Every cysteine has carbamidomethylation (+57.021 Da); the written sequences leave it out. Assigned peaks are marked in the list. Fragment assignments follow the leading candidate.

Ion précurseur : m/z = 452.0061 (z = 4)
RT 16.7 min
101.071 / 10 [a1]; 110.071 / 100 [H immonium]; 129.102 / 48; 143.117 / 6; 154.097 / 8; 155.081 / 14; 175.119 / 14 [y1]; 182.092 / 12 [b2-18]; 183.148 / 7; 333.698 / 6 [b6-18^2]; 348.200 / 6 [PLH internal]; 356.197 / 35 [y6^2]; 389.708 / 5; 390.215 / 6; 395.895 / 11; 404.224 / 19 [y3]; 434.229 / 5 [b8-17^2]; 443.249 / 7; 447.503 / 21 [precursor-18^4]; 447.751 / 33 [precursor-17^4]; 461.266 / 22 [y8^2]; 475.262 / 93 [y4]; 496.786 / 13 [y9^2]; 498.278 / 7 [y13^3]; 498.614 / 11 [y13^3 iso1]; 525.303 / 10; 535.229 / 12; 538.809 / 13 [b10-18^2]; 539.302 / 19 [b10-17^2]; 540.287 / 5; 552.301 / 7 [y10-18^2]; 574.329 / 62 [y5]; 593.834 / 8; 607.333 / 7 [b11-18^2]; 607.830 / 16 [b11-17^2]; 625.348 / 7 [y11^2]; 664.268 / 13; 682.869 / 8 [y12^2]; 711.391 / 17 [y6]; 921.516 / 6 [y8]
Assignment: QAIKDKEAPLHVAQTR
Assignment confidence: very high
Not ruled out: -
Error: -0.1 ppm | From protein: Tektin-4 (TEKT4, Q8WW24) | Protein positions: 329-344 | Protein's organism: Homo sapiens | Measured neutral mass: 1803.995 Da | Order taken from the database: Q1-I3, K6-E7, P9-L10, Q14-T15

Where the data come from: The biological source of the sample is Homo sapiens. The sample: material: ejaculated spermatozoa. Proteins were proteolysed with trypsin. Frag. method: HCD.